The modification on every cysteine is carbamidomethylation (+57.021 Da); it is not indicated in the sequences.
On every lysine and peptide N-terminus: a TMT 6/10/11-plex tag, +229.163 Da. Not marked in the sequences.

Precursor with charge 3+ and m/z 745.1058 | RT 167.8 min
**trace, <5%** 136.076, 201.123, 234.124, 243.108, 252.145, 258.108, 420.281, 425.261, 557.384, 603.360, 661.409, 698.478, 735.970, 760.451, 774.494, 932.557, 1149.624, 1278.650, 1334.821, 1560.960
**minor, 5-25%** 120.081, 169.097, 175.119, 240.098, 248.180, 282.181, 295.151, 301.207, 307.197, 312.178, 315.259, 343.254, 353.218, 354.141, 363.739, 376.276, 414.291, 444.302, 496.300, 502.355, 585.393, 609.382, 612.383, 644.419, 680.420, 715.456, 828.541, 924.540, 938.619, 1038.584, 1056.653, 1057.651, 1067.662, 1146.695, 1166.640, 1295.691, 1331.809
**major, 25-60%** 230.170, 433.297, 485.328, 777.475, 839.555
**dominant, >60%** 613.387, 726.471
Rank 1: ALAQLLVEQNFPAIAIHR (99%)
PTMs: only the fixed ones
Elemental formula: C100[13C]4H170N27[15N]O26
Intensity explained: 73%
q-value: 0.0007
Neutral mass: 2232.296 Da
Termini: one end was not made by the enzyme
Ion assignments: 120.081 is F immonium | 169.097 is int PA | 175.119 is y1 | 230.170 is whole tag | 240.098 is int EQ-H2O | 243.108 is int QN | 258.108 is int EQ | 282.181 is int PAI | 295.151 is y2-NH3 | 301.207 is b1 | 312.178 is y2 | 353.218 is int PAIA | 414.291 is b2 | 425.261 is y3 | 485.328 is b3 | 496.300 is y4 | 585.393 is a4 | 603.360 is int PAIAIH | 609.382 is y5 | 613.387 is b4 | 680.420 is y6 | 698.478 is a5 | 726.471 is b5 | 760.451 is y7-NH3 | 777.475 is y7 | 839.555 is b6 | 924.540 is y8 | 938.619 is b7 | 1038.584 is y9 | 1067.662 is b8 | 1149.624 is y10-NH3 | 1166.640 is y10 | 1278.650 is y11-NH3 | 1295.691 is y11

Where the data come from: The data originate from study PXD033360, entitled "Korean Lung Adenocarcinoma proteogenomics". The material is from Homo sapiens. Conditions of this sample: material: lung tissue; clinical group: never-smoker lung adenocarcinoma without EGFR or ALK alteration; extract: tryptic peptides, high-pH reversed-phase fraction, global proteome; fraction: 6. Digestion: trypsin. Acquired on Q Exactive with HCD.